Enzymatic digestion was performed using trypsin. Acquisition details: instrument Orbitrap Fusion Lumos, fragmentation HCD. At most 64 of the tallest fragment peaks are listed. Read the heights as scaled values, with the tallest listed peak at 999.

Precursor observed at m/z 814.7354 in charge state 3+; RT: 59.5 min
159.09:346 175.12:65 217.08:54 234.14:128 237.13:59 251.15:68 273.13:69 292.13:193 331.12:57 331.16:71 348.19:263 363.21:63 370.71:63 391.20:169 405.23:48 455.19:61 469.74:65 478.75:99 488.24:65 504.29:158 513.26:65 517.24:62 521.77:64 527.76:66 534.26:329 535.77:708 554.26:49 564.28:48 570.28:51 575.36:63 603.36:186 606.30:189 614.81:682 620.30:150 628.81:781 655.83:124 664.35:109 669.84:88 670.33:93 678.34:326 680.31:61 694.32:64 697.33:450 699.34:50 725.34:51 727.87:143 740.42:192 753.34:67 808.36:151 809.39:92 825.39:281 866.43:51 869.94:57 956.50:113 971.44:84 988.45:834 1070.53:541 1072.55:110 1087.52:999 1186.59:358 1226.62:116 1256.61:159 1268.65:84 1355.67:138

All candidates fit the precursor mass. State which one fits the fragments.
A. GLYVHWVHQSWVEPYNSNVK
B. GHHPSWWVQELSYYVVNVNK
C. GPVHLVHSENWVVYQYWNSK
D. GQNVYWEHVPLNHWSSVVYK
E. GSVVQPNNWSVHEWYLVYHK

Choose C, GPVHLVHSENWVVYQYWNSK. Series b and y, matched ions: 0 for A, 1 for B, 22 for C, 0 for D and 0 for E.

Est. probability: 0.99
Identified fragments:
* 1087.52 = y8
* 988.45 = y7
* 628.81 = b11(2+)
* 535.77 = b10(2+)
* 1070.53 = b10
* 697.33 = y5
* 1186.59 = y9
* 159.09 = imm. W
* 534.26 = y4
* 678.34 = b12(2+)
* 825.39 = y6
* 348.19 = y3
* 292.13 = internal YQ
* 740.42 = b7
* 603.36 = b6
* 391.20 = b4
* 1256.61 = b11
* 504.29 = b5
* 808.36 = y6-NH3
* 620.30 = b11-NH3(2+)
* 727.87 = b13(2+)
* 1355.67 = b12
* 234.14 = y2
* 956.50 = b9
* 478.75 = b9(2+)
* 670.33 = b12-NH3(2+)+i
* 669.84 = b12-NH3(2+)
* 331.16 = y3-NH3
* 251.15 = internal HL
* 469.74 = b9-H2O(2+)
* 363.21 = a4
* 370.71 = b7(2+)
* 575.36 = a6
* 517.24 = y4-NH3
* 455.19 = internal YQY
* 237.13 = internal VH
* 331.12 = internal SEN
* 217.08 = internal SE
* 554.26 = internal VYQY
* 405.23 = b8-H2O(2+)